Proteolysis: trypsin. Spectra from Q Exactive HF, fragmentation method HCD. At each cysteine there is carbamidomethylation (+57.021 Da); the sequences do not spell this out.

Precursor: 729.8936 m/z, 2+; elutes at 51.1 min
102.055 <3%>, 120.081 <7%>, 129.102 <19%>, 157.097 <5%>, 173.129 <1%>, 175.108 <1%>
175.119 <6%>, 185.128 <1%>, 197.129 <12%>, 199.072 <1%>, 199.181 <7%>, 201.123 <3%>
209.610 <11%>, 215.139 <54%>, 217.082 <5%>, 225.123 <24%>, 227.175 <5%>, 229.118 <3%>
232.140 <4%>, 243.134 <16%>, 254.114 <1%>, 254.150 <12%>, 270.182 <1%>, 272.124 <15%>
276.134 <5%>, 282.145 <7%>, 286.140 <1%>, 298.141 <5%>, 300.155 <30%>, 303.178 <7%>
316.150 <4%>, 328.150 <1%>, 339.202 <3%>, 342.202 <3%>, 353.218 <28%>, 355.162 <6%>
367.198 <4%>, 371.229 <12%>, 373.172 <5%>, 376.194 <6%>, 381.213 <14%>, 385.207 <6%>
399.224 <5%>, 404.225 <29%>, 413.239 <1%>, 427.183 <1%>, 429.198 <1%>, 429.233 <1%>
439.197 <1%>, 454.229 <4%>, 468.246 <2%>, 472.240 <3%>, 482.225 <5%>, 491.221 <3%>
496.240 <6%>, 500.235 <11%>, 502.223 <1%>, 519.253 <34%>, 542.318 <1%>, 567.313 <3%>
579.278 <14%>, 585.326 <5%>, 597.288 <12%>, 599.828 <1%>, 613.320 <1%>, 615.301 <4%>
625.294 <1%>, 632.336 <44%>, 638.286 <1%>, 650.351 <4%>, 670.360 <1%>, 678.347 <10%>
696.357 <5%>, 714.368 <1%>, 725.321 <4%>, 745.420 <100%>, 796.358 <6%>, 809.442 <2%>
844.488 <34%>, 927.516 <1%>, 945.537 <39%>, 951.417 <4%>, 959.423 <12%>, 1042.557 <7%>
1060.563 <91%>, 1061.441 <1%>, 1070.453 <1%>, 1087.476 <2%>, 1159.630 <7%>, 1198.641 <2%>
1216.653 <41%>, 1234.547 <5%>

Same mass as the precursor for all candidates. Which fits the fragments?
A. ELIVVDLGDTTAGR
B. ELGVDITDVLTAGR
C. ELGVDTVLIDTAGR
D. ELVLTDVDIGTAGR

C. Matched ions (b and y): 6 for A, 11 for B, 17 for C and 7 for D.

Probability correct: 0.99
Assigned peaks:
a1+	102.055
int. GV-CO	129.102
int. GV	157.097
int. TV-CO	173.129
y1+	175.119
int. DT-H2O	199.072
int. LI-CO	199.181
int. TV	201.123
a2+	215.139
int. DT	217.082
b2-H2O+	225.123
int. LI	227.175
int. ID	229.118
y2+	232.140
b2+	243.134
int. LGV	270.182
int. GVD	272.124
b3-H2O+	282.145
int. VDT-H2O	298.141
b3+	300.155
y3+	303.178
int. VDT	316.150
int. LID	342.202
a4+	371.229
int. GVDT	373.172
b4-H2O+	381.213
int. LGVD	385.207
b4+	399.224
y4+	404.225
int. DTVL	429.233
b5-H2O+	496.240
y5-NH3+	502.223
y5+	519.253
b6-H2O+	597.288
y12-H2O++	599.828
b6+	615.301
y6+	632.336
b7-H2O+	696.357
b7+	714.368
y7+	745.420
b8-H2O+	809.442
y8+	844.488
y9+	945.537
y10-H2O+	1042.557
y10+	1060.563
y11+	1159.630
y12-H2O+	1198.641
y12+	1216.653